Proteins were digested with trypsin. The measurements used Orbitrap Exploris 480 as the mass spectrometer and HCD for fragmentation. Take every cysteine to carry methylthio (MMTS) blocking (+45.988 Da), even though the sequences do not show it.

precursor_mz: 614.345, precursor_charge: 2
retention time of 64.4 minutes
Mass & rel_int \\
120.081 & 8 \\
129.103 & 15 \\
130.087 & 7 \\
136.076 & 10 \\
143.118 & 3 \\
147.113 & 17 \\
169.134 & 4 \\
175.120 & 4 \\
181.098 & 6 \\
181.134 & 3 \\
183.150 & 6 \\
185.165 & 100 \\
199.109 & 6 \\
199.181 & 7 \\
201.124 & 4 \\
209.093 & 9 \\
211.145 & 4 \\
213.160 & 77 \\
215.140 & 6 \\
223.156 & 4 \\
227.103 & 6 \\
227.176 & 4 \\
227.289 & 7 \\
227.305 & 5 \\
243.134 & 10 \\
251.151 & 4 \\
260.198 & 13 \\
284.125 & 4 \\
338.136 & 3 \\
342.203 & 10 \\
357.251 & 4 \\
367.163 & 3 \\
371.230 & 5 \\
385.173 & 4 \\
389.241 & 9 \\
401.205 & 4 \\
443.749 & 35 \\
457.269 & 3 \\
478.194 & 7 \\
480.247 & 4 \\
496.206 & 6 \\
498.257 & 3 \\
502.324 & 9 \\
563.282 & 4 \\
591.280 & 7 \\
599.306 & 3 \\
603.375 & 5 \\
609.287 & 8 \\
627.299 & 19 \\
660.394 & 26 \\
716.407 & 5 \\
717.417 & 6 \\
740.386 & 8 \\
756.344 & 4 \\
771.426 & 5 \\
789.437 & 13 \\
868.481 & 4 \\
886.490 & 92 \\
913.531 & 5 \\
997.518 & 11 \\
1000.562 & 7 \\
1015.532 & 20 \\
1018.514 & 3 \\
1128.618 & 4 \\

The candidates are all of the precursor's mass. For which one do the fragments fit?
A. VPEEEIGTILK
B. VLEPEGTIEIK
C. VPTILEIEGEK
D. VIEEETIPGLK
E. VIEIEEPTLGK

Result: B, VLEPEGTIEIK. Count of matched b and y ions: 3 for A, 13 for B, 2 for C, 8 for D and 7 for E.

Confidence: 0.99
Fragment annotation:
m/z 185.165: a2
m/z 886.490: y8
m/z 213.160: b2
m/z 443.749: y8 2+
m/z 660.394: y6
m/z 1015.532: y9
m/z 627.299: internal-PEGTIE
m/z 147.113: y1
m/z 129.103: y1-H2O
m/z 789.437: y7
m/z 260.198: y2
m/z 997.518: y9-H2O
m/z 243.134: internal-LE
m/z 342.203: b3
m/z 502.324: y4
m/z 389.241: y3
m/z 209.093: internal-EP-H2O
m/z 130.087: y1-NH3
m/z 199.109: internal-EP-CO
m/z 227.103: internal-EP
m/z 215.140: internal-TI
m/z 771.426: y7-H2O
m/z 371.230: y3-H2O
m/z 603.375: y5
m/z 868.481: y8-H2O
m/z 401.205: internal-EGTI
m/z 284.125: internal-PEG
m/z 1128.618: y10
m/z 385.173: internal-PEGT
m/z 457.269: internal-TIEI
m/z 498.257: internal-PEGTI